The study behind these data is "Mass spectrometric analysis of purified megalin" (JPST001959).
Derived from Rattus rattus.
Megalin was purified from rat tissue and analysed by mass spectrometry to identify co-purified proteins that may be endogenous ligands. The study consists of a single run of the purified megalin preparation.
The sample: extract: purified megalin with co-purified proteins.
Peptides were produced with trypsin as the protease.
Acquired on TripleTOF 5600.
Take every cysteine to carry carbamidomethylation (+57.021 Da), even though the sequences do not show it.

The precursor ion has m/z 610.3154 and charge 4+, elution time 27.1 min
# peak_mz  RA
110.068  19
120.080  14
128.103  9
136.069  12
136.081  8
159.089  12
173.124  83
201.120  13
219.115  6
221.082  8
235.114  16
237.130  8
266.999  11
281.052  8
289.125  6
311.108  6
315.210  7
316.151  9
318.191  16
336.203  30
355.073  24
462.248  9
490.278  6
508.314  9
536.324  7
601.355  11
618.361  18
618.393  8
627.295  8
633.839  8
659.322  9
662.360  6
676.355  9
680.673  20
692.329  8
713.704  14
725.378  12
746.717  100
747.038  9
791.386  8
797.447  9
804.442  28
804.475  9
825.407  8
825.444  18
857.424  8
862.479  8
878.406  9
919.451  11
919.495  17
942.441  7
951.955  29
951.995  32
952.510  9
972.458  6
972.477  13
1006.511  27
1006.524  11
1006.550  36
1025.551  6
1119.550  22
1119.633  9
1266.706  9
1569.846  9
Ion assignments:
- y5, 618.361
- y6, 804.442
- y7, 919.495
- y8, 1006.511
- y10 2+, 633.839
- y16 2+, 951.955
- y17 3+, 680.673
- y19 2+, 1119.550
- y19 3+, 746.717
- b2, 201.120
- b5, 536.324
- b9, 862.479
- b10, 1025.551
- y5-NH3, 601.355
- int(LSD), 316.151
- int(VVH), 336.203
- immonium F, 120.080
- immonium W, 159.089
Candidates, best first:
1) SIVVHPTAGYM[Oxidation]FLSDWFRPAK - very strong
PTMs: oxidation on M11
Elemental formula: C115H168N28O29S
Theoretical neutral mass: 2437.2253 Da
Mass error: +3.0 ppm
Matched intensity: 40%
Precursor neutral mass: 2437.232 Da
Residues whose order the peaks leave open: S1-I2, P6-G9, F12-L13, F17-K21